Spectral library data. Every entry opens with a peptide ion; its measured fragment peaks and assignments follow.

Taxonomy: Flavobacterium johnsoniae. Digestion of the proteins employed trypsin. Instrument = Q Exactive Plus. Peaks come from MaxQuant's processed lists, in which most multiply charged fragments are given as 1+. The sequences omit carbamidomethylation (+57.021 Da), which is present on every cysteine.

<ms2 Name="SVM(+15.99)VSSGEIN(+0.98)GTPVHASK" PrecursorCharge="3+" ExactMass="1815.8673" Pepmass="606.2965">
<mz>774.412 911.458 159.113 638.362 249.124 334.142 602.361 277.118 129.102 903.453 187.108 225.043 219.116 239.095 442.240 147.113 274.103 246.181 972.527 796.426 388.228 247.112 1050.527 407.191 501.311 247.143 319.685 692.843 235.143 130.085 221.084 893.438 325.224 885.437 361.138 1024.531 360.227 343.124 359.265 231.111 305.181 152.342</mz>
<intensity>100 84 51 51 50 32 29 28 24 24 22 21 20 19 19 16 15 14 12 12 12 12 11 11 11 11 11 11 10 10 10 9 8 8 8 7 7 7 7 6 6 6</intensity>
<assignment>"" "y9" "a2" "y6" "" "b3" "" "" "y1-H2O" "" "b2" "" "internal-VM(+15.99)-CO" "" "y4" "y1" "internal-SGE" "" "" "y8" "" "internal-VM(+15.99)" "" "" "" "" "y6++" "y14++" "" "y1-NH3" "" "y9-H2O" "" "" "internal-SSGE" "y10" "" "" "" "" "y3" ""</assignment>
</ms2>
ID confidence: very high